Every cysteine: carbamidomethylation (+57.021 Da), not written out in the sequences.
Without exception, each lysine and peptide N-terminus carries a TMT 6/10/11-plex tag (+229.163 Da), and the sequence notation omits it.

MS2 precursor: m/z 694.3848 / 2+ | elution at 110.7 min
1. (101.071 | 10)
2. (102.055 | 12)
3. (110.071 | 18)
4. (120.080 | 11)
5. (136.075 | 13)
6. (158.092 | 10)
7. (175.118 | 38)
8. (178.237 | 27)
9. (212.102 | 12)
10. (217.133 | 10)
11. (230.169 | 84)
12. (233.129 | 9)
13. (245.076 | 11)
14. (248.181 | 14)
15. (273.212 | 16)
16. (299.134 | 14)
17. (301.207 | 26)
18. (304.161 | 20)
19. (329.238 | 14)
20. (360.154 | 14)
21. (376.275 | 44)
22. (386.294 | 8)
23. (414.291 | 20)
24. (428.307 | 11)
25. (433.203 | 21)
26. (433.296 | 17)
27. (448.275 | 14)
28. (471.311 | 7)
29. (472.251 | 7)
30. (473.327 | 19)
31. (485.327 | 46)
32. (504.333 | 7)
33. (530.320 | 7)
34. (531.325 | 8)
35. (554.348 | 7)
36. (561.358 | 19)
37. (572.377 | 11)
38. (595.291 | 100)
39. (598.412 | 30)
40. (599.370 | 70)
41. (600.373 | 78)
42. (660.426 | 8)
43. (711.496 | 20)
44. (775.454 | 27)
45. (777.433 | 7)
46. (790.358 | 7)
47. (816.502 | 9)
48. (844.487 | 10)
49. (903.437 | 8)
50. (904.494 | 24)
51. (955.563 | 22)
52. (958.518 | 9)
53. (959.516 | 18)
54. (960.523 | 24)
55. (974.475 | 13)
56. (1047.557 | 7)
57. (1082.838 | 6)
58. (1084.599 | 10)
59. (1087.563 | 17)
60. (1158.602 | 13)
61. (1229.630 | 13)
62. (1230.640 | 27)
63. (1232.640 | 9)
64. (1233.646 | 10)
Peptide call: ALALLEDEER (confident)
Calculated monoisotopic mass: 1386.7557 Da | Intensity explained: 34% | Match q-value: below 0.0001 | Protein: Extended synaptotagmin 2 (ESYT2, A0ABI7VRF6) | Protein's organism: Felis catus | Order not shown by the fragments: E6-D7
Ion assignments: E immonium at 102.055 | y_1-17 at 158.092 | y_1 at 175.118 | whole tag at 230.169 | a_1 at 273.212 | b_1 at 301.207 | y_2 at 304.161 | a_2 at 386.294 | b_2 at 414.291 | y_3 at 433.203 | b_3 at 485.327 | b_4 at 598.412 | b_5 at 711.496 | y_6 at 790.358 | y_7 at 903.437 | b_7 at 955.563 | y_8 at 974.475 | b_8 at 1084.599 | y_9 at 1087.563

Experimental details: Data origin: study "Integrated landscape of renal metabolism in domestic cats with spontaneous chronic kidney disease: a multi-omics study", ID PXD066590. Sample from Felis catus. Enzyme: trypsin. MS instrument: Orbitrap Fusion Lumos.